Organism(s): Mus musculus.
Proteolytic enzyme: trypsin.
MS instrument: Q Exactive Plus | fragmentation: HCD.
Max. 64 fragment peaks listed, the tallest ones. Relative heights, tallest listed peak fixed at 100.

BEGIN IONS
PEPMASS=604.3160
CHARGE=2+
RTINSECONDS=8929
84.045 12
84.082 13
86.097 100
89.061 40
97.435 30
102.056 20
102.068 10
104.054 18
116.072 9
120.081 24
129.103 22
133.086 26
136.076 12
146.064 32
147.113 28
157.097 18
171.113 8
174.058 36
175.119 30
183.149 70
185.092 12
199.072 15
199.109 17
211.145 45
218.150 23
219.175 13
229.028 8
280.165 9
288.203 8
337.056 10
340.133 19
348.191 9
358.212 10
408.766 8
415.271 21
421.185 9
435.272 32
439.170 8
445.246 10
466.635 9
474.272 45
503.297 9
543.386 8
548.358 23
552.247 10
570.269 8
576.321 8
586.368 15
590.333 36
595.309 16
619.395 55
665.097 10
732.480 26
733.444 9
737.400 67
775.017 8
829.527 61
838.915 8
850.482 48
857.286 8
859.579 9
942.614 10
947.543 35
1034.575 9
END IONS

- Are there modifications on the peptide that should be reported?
  Yep: acetylation on the N-terminus.

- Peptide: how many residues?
  Residues: 10.

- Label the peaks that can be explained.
  y1 +K (147.11), y2 +A (218.15), y4 +WV (503.30), y5 +S (590.33), y6 +F (737.40), y7 +L (850.48), y8 +P (947.54), y8^2+ (474.27), y9 +S (1034.58), b1 +[+42.0106]-M (174.06), y1-H2O (129.10), b3-H2O (340.13), a1 (146.06), parent-H2O^2+ (595.31), int. LFS (348.19), int. PLF (358.21), int. FSW (421.19), int. SPLF (445.25), immonium K-NH3 (84.08), immonium L/I (86.10), immonium M (104.05), immonium F (120.08)

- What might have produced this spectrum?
  1. [+42.0106]-MSPLFSWVAK (secure)

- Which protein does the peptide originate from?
  TBC1 domain family member 1 (Tbc1d1, E9Q6L4), residues 1 to 10.

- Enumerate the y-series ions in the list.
  y1, y2, y4, y5, y6, y7, y8 and y9.

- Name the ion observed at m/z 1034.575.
  The m/z 1034.575 peak is y9, meaning the last 9 residues (SPLFSWVAK), charge 1+.